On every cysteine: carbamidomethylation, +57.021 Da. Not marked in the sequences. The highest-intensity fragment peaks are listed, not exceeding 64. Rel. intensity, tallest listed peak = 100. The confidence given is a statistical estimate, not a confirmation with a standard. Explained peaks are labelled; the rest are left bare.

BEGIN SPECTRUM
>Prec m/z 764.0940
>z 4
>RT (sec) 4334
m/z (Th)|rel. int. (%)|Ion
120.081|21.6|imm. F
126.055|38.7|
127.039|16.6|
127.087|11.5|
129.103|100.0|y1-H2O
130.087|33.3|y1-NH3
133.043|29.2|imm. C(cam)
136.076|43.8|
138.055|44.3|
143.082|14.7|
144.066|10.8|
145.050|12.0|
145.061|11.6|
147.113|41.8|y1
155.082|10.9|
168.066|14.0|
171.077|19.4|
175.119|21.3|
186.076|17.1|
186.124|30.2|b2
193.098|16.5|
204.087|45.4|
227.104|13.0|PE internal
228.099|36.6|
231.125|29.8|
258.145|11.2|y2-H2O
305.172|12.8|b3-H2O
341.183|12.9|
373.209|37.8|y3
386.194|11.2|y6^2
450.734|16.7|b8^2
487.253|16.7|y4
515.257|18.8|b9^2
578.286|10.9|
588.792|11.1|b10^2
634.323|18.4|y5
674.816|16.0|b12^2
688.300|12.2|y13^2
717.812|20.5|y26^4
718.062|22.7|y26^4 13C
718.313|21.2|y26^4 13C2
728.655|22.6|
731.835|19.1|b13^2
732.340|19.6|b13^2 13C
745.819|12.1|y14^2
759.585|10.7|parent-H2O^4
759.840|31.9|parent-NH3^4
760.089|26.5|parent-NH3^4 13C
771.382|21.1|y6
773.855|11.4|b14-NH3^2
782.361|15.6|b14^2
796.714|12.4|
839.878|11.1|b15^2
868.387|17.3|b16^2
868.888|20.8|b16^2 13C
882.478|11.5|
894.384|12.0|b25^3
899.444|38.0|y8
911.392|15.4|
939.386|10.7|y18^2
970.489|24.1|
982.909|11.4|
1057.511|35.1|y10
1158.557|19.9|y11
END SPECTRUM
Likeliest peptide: GKHGFHVHEFGDNTN(+0.98)GCTSAGAHFNPEK (very strong)
Modified residues: deamidation on N15
Precursor error: +6.5 ppm
Cleavages seen: 17 of 27
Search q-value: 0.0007
Neutral mass: 3052.347 Da
Order not shown by the fragments: G1-K2, H3-H8, G11-D12, S19-A20, G21-A22, P26-E27

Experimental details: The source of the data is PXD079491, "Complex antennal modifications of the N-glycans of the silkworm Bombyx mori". The sample material stems from Bombyx mori. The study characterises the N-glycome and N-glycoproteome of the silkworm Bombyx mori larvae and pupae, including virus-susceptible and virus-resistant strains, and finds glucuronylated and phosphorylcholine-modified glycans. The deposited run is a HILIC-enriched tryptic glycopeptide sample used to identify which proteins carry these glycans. Recorded for this sample: extract: HILIC glycopeptide enrichment, trypsin in-solution digest. Proteins were proteolysed with trypsin. Precursors were fragmented using HCD; instrument: Q Exactive HF.